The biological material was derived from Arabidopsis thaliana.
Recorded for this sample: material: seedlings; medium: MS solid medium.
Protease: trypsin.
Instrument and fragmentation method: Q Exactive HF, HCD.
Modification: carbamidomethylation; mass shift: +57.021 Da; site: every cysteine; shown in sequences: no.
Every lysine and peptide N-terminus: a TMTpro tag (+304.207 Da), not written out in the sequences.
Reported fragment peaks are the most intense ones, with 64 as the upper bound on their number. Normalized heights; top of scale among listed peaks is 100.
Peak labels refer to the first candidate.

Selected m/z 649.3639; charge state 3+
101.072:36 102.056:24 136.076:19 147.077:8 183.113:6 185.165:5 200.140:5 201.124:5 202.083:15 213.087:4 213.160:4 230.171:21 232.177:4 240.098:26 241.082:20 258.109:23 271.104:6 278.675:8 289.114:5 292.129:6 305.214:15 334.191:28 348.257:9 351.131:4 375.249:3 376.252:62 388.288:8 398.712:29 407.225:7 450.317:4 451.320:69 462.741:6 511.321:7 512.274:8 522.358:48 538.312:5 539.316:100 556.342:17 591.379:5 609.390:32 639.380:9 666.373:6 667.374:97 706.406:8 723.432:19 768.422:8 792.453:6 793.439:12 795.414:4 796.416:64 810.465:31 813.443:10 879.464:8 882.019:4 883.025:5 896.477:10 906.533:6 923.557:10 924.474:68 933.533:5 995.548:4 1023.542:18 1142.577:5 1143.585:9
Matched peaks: y(1)+ (451.320) | y(2)+ (522.358) | y(3)+ (609.390) | y(4)+ (723.432) | y(5)+ (810.465) | y(6)+ (923.557) | b(1)+ (376.252) | b(2)+ (539.316) | b(3)+ (667.374) | b(4)+ (796.416) | b(5)+ (924.474) | b(6)+ (1023.542) | y(3)-H2O+ (591.379) | y(4)-NH3+ (706.406) | y(5)-H2O+ (792.453) | y(5)-NH3+ (793.439) | a(1)+ (348.257) | a(2)+ (511.321) | a(3)+ (639.380) | a(4)+ (768.422) | a(5)+ (896.477) | a(6)+ (995.548) | LS-H2O internal (183.113) | VL-CO internal (185.165) | LS internal (201.124) | SN internal (202.083) | VL internal (213.160) | QE-H2O internal (240.098) | QE internal (258.109) | SNS-H2O internal (271.104) | SNS internal (289.114) | YQ internal (292.129) | immonium Q (101.072) | immonium E (102.056) | immonium Y (136.076) | whole tag (305.214)
Candidate sequences: {"AYQEQVLSNSAK": "99%"}
Modifications: only the fixed ones
Molecular formula: C73[13C]14H142N18[15N]4O27
Monoisotopic mass: 1945.0766 Da
Mass error: -3.4 ppm
Intensity explained: 78%
Bonds covered: 11 of 11
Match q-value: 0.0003
Stretches of unproven order: none